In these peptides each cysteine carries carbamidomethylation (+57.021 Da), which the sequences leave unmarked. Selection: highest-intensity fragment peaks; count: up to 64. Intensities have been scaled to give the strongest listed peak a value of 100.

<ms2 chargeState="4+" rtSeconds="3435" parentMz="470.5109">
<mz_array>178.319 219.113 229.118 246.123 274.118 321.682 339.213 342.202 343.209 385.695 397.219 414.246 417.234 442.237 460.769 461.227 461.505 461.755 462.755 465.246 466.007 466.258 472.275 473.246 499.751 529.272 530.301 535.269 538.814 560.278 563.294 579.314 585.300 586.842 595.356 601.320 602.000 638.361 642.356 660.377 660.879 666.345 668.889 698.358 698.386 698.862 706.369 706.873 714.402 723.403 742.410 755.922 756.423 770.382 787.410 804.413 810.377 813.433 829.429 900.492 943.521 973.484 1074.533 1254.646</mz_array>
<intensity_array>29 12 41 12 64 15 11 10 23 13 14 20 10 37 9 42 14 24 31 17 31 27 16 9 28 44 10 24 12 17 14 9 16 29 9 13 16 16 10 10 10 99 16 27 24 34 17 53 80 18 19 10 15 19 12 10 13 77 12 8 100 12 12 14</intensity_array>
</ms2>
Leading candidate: ELHGALKPGGVLFSSNPR
Match probability: 99%
Molecular formula: C84H135N25O24; Mass error: +1.8 ppm; Intensity explained: 21%
Explained peaks: 219.113 (b4++), 229.118 (z4++), 397.219 (c3), 460.769 (c9++), 466.007 (precursor-H2O++++), 466.258 (precursor-NH3++++), 473.246 (y4), 530.301 (b11++), 538.814 (c11++), 560.278 (y5), 586.842 (b12++), 595.356 (c12++), 638.361 (c6), 660.377 (b13++), 660.879 (b13++ isotope), 668.889 (c13++), 742.410 (z15++), 755.922 (c15++), 756.423 (c15++ isotope), 804.413 (z7)
Probable co-eluting peptide: ALHTAFELDAPAR, 3+, precursor 471.25. Ions: 343.209 (y3), 414.246 (y4), 529.272 (y5), 642.356 (y6), 770.382 (b7)

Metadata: Sample details: organism: Homo sapiens; method: Orbitrap Fusion Lumos, trypsin digest, EThcD. The peptides result from digestion with trypsin. Fragmentation was carried out by EThcD.